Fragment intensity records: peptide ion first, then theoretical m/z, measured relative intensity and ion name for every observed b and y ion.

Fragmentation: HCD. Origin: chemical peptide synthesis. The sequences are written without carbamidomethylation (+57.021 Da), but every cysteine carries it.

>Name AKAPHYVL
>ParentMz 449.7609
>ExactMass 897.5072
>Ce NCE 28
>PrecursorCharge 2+
    132.1019 Th, 30 (y1)
    200.1394 Th, 46 (b2)
    231.1703 Th, 29 (y2)
    253.1477 Th, 16 (b5 2+)
    271.1765 Th, 15 (b3)
    334.6794 Th, 100 (b6 2+)
    384.2136 Th, 55 (b7 2+)
    394.2336 Th, 5 (y3)
    414.2423 Th, 26 (y7 2+)
    505.2881 Th, 55 (b5)
    531.2925 Th, 42 (y4)
    628.3453 Th, 29 (y5)
    668.3515 Th, 30 (b6)
    699.3824 Th, 56 (y6)
    767.4199 Th, 11 (b7)
    827.4774 Th, 4 (y7)

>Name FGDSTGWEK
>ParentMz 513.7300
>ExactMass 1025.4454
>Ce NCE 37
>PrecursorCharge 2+
    147.1128 Th, 21 (y1)
    205.0972 Th, 46 (b2)
    276.1554 Th, 39 (y2)
    320.1241 Th, 17 (b3)
    407.1561 Th, 1 (b4)
    462.2347 Th, 30 (y3)
    519.2562 Th, 48 (y4)
    620.3038 Th, 31 (y5)
    707.3359 Th, 51 (y6)
    822.3629 Th, 40 (y7)
    879.3843 Th, 100 (y8)

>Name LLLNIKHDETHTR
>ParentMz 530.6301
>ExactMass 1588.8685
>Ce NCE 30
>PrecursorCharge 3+
    175.1190 Th, 4 (y1)
    207.1164 Th, 2 (y3 2+)
    227.1754 Th, 28 (b2)
    257.6403 Th, 2 (y4 2+)
    276.1666 Th, 3 (y2)
    413.2256 Th, 4 (y3)
    448.2045 Th, 11 (y7 2+)
    454.3024 Th, 2 (b4)
    512.2520 Th, 15 (y8 2+)
    514.2732 Th, 5 (y4)
    568.7940 Th, 11 (y9 2+)
    625.8154 Th, 32 (y10 2+)
    643.3158 Th, 7 (y5)
    682.3575 Th, 100 (y11 2+)
    738.8995 Th, 26 (y12 2+)
    758.3428 Th, 11 (y6)
    895.4017 Th, 24 (y7)
    1023.4966 Th, 7 (y8)

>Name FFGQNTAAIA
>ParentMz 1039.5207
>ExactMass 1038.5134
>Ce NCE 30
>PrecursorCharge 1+
    203.1390 Th, 24 (y2)
    295.1441 Th, 100 (b2)
    352.1656 Th, 44 (b3)
    480.2242 Th, 60 (b4)
    594.2671 Th, 64 (b5)
    695.3148 Th, 27 (b6)
    766.3519 Th, 39 (b7)
    837.3890 Th, 51 (b8)

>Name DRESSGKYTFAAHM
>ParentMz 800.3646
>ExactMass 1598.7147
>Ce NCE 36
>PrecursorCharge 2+
    150.0583 Th, 2 (y1)
    272.1353 Th, 6 (b2)
    287.1172 Th, 100 (y2)
    358.1544 Th, 21 (y3)
    401.1779 Th, 3 (b3)
    429.1915 Th, 8 (y4)
    462.2145 Th, 2 (b8 2+)
    488.2100 Th, 3 (b4)
    512.7383 Th, 2 (b9 2+)
    513.2473 Th, 1 (y9 2+)
    575.2420 Th, 3 (b5)
    576.2599 Th, 4 (y5)
    586.2725 Th, 1 (b10 2+)
    600.2793 Th, 1 (y11 2+)
    621.7911 Th, 2 (b11 2+)
    632.2634 Th, 6 (b6)
    657.3097 Th, 3 (b12 2+)
    725.8391 Th, 23 (b13 2+)
    742.8512 Th, 6 (y13 2+)
    760.3584 Th, 8 (b7)
    840.3709 Th, 1 (y7)
    923.4218 Th, 3 (b8)
    1024.4694 Th, 3 (b9)
    1025.4873 Th, 2 (y9)
    1199.5514 Th, 2 (y11)
    1242.5750 Th, 9 (b11)
    1313.6121 Th, 12 (b12)

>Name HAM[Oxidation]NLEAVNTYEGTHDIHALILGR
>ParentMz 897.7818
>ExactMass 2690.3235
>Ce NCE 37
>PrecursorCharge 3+
    175.1190 Th, 20 (y1)
    209.1033 Th, 100 (b2)
    232.1404 Th, 21 (y2)
    292.1365 Th, 11 (b5 2+)
    345.2245 Th, 30 (y3)
    356.1387 Th, 6 (b3)
    356.6578 Th, 4 (b6 2+)
    390.2480 Th, 4 (y7 2+)
    392.1763 Th, 4 (b7 2+)
    458.3085 Th, 23 (y4)
    470.1816 Th, 10 (b4)
    504.3035 Th, 2 (y9 2+)
    549.2559 Th, 2 (b10 2+)
    571.3926 Th, 26 (y5)
    572.8329 Th, 16 (y10 2+)
    583.2657 Th, 12 (b5)
    623.3568 Th, 4 (y11 2+)
    642.4297 Th, 44 (y6)
    651.8675 Th, 7 (y12 2+)
    712.3083 Th, 15 (b6)
    716.3888 Th, 5 (y13 2+)
    779.4886 Th, 62 (y7)
    783.3454 Th, 25 (b7)
    797.9205 Th, 6 (y14 2+)
    848.4443 Th, 2 (y15 2+)
    882.4138 Th, 12 (b8)
    892.5727 Th, 58 (y8)
    900.3863 Th, 4 (b16 2+)
    905.4658 Th, 5 (y16 2+)
    954.9999 Th, 2 (y17 2+)
    990.5185 Th, 5 (y18 2+)
    996.4567 Th, 4 (b9)
    1007.5997 Th, 40 (y9)
    1097.5044 Th, 5 (b10)
    1144.6586 Th, 25 (y10)
    1245.7062 Th, 7 (y11)
    1302.7277 Th, 22 (y12)
    1431.7703 Th, 17 (y13)
    1594.8336 Th, 7 (y14)
    1695.8813 Th, 6 (y15)
    1809.9242 Th, 6 (y16)